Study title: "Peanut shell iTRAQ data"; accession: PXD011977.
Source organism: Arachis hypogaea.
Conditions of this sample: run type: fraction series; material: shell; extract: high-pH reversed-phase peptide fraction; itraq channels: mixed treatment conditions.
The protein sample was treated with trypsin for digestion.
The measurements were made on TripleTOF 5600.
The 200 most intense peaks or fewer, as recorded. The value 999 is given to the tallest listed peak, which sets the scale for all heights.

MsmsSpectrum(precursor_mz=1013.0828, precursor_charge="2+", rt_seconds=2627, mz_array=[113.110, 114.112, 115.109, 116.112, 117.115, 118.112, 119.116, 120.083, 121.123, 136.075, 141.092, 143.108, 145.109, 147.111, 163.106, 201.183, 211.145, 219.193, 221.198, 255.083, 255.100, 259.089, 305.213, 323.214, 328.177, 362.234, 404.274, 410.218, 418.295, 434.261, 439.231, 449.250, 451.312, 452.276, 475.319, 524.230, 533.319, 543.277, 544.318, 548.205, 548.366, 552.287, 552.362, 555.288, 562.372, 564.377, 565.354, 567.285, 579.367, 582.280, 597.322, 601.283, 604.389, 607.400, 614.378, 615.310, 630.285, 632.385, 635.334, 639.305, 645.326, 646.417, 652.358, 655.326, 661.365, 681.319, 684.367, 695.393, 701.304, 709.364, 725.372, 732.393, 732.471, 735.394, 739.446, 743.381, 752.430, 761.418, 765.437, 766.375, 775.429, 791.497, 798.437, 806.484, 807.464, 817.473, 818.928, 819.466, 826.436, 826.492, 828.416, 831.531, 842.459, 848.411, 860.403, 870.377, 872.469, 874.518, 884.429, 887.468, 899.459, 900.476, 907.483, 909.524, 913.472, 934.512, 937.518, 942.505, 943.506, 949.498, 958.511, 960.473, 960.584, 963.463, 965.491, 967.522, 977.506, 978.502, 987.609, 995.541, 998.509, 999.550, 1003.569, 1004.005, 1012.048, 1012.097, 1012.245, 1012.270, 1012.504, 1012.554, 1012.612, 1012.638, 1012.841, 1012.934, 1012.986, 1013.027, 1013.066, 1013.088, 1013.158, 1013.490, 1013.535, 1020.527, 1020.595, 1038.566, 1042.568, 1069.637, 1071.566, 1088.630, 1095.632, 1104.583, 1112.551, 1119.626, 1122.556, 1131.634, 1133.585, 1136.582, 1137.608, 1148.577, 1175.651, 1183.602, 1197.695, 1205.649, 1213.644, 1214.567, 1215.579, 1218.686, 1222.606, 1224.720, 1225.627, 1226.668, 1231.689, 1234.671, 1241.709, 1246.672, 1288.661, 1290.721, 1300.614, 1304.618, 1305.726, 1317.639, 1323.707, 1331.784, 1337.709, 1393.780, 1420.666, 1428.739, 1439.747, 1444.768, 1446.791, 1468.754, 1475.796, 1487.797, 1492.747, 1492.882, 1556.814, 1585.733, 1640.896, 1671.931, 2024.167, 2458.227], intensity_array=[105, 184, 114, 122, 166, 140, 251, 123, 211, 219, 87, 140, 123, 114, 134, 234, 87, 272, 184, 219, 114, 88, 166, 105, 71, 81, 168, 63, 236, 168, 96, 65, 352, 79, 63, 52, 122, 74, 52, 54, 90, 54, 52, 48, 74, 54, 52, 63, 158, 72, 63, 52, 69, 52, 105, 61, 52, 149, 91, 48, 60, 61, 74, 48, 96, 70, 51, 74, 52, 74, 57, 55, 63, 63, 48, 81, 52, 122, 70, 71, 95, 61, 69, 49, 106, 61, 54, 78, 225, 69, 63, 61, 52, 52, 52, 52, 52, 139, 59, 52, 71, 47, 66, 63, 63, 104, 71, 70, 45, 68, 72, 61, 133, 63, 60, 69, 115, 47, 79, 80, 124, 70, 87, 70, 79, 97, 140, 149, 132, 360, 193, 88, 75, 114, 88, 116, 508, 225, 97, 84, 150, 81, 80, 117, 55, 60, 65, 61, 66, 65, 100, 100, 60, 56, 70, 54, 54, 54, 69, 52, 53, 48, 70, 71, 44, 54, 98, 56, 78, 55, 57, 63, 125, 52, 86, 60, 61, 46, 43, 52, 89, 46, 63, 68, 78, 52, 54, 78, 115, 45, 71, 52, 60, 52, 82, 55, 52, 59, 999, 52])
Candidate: (+304.21)-EVVELLTTAADGAK(+304.21) (confidence 99%)
Mods: an iTRAQ 8-plex tag on the N-terminus and an iTRAQ 8-plex tag on K14
Theoretical neutral mass: 2024.1615 Da
Intensity explained: 21%
Cleavages seen: 11 of 13
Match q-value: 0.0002
Annotation:
y1: 451.31
tag reporter: 119.12
precursor++: 1013.09
tag reporter: 121.12
tag reporter: 114.11
b1: 434.26
tag reporter: 117.12
intact tag: 305.21
y3: 579.37
b3: 632.39
tag reporter: 118.11
b5: 874.52
b4: 761.42
tag reporter: 116.11
b2: 533.32
y8: 1038.57
b11: 1446.79
tag reporter: 115.11
tag reporter: 113.11
b3-H2O: 614.38
b13-H2O: 1556.81
b6: 987.61
y6-NH3: 819.47
y7: 937.52
y12-NH3: 1475.80
y5: 765.44
a3: 604.39
y11: 1393.78
b7: 1088.63
b10: 1331.78